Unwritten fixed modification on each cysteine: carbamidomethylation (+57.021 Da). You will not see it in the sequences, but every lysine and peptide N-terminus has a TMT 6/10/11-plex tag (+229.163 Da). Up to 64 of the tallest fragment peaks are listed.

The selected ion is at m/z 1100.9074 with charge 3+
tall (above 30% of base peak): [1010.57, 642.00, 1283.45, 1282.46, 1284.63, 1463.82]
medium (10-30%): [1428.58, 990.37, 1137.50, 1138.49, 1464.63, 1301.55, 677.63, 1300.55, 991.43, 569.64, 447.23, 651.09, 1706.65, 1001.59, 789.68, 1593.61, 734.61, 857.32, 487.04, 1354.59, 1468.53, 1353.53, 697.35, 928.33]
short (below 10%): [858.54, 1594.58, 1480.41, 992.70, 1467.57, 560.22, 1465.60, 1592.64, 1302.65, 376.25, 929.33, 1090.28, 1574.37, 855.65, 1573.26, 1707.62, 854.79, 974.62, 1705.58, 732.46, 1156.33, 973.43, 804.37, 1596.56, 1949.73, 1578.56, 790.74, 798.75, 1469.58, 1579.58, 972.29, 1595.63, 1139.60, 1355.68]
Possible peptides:
#1 LALNYSVFYYEIQNAPEQACHLAK: secure
Modified residues: only the fixed ones
Formula: C146[13C]8H232N34[15N]2O42S
Calculated monoisotopic mass: 3299.7055 Da
Intensity explained: 50%
Cleavages seen: 16 of 23
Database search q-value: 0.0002
From protein: 14-3-3 protein gamma (Ywhag, P61982)
Protein's organism: Mus musculus
Identified fragments: y_1+ at 376.25; y_2+ at 447.23; y_3+ at 560.22; y_9++ at 642.00; y_4+ at 697.35; b_10++ at 732.46; y_11++ at 734.61; y_12++ at 798.75; b_5+ at 804.37; y_13++ at 854.79; y_5+ at 857.32; y_6+ at 928.33; b_7-H2O+ at 972.29; b_7-NH3+ at 973.43; b_14++ at 974.62; b_7+ at 990.37; b_7+ M+1 at 991.43; b_8+ at 1137.50; y_17++ at 1156.33; y_9+ at 1282.46; b_9-NH3+ at 1283.45; b_9-NH3+ M+1 at 1284.63; b_9+ at 1300.55; b_9+ M+1 at 1301.55; y_10+ at 1353.53; y_11+ at 1467.57; y_12-NH3+ at 1578.56; y_12-NH3+ M+1 at 1579.58; b_11+ at 1592.64; b_12+ at 1705.58

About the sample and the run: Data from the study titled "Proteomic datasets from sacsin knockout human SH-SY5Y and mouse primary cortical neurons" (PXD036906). Organism: Mus musculus. Protease used: trypsin. Fragmentation = CID. MS2 resolution: low (0.5 m/z tolerance).